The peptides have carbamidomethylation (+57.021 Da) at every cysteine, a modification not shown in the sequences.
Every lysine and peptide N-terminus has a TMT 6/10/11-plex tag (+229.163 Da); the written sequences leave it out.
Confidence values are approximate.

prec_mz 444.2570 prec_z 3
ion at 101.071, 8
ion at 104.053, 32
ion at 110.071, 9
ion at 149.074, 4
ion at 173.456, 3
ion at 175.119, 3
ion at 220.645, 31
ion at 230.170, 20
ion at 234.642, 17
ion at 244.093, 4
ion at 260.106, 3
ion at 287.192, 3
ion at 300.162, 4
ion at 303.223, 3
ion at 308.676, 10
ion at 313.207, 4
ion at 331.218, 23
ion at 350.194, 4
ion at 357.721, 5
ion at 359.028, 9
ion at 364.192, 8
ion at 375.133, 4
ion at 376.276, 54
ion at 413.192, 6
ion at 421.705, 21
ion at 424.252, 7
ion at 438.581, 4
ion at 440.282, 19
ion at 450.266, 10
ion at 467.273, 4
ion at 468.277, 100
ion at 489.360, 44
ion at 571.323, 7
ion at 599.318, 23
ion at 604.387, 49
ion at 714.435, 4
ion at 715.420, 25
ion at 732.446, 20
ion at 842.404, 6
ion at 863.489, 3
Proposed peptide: THMQDLK - 99%
Modified residues: only the fixed ones
Elemental formula: C52[13C]8H101N13[15N]2O16S
Precursor error: +0.8 ppm
Explained intensity: 87%
Bonds covered: 6 of 6
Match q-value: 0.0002
Stretches of unproven order: none
Peak identities: y1 at 376.276 | y2 at 489.360 | y3 at 604.387 | y4 at 732.446 | y5 at 863.489 | b1 at 331.218 | b2 at 468.277 | b2^2 at 234.642 | b3 at 599.318 | b3^2 at 300.162 | b4^2 at 364.192 | b5 at 842.404 | b5^2 at 421.705 | y4-H2O at 714.435 | y4-NH3 at 715.420 | y4-H2O^2 at 357.721 | b2-H2O at 450.266 | b5-NH3^2 at 413.192 | a1 at 303.223 | a2 at 440.282 | a3 at 571.323 | prec-NH3^3 at 438.581 | internal QD at 244.093 | internal MQ at 260.106 | internal MQD at 375.133 | immonium Q at 101.071 | immonium M at 104.053 | immonium H at 110.071 | tag ion at 230.170

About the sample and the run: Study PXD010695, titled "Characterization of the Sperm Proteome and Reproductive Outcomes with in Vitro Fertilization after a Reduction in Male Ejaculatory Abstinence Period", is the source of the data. Species sampled: Homo sapiens. Sample details: material: sperm from semen; clinical group: normal. Proteins were digested with trypsin. Fragmentation by HCD; spectra measured on Orbitrap Fusion.